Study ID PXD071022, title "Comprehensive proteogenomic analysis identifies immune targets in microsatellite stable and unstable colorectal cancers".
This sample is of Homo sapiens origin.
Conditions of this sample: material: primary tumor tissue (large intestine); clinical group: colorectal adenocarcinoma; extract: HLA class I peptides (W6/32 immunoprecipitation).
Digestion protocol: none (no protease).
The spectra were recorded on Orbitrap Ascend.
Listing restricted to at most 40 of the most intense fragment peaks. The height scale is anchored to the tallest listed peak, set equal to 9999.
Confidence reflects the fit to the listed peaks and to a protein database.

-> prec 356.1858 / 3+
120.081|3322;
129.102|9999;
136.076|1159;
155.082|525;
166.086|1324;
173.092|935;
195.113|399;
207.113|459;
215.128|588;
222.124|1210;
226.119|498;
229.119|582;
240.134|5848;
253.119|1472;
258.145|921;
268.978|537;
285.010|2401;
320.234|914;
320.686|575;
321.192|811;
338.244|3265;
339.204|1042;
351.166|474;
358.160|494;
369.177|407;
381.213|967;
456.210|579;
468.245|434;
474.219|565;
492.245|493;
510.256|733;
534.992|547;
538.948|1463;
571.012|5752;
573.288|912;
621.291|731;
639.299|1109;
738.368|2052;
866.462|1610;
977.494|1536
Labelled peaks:
166.086  y1 +F
253.119  y2 +S
381.213  y3 +K
510.256  y4 +E
639.299  y5 +E
738.368  y6 +V
866.462  y7 +K
492.245  y4-H2O
621.291  y5-H2O
977.494  y8-H2O
173.092  a2
358.160  int. VEE
474.219  int. EEKS
120.081  F immonium
Candidates:
- AEKVEEKSF (0.99)
Mods: none; Calculated mass: 1065.5342 Da; Precursor mass error: +1.2 ppm; Explained intensity: 29%; Bond coverage: 7 of 8; Precursor neutral mass: 1065.536 Da; Residues the ladder does not order: A1-E2